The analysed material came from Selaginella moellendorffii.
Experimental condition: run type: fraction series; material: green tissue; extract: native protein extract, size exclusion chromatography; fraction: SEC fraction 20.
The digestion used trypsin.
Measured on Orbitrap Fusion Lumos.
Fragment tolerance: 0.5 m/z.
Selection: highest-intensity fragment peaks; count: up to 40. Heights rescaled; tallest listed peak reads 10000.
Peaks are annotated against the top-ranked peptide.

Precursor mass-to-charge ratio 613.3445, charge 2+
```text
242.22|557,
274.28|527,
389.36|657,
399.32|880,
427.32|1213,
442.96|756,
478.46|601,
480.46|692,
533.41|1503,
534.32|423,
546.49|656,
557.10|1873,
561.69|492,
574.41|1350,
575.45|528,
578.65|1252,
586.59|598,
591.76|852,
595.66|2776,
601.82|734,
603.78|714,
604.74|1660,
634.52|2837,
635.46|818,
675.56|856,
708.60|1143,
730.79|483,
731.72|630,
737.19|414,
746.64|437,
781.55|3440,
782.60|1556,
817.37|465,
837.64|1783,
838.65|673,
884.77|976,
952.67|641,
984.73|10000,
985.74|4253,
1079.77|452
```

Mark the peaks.
| m/z | ion |
|---|---|
| 389.36 | b3 |
| 480.46 | y4 |
| 557.10 | y9^2+ |
| 604.74 | p-H2O^2+ |
| 708.60 | y6 |
| 746.64 | b6 |
| 837.64 | y7 |
| 838.65 | y7 isotope |
| 984.73 | y8 |
| 985.74 | y8 isotope |
| 1079.77 | b9 |

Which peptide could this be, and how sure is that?
1. LKFEVEYGLK (near certain)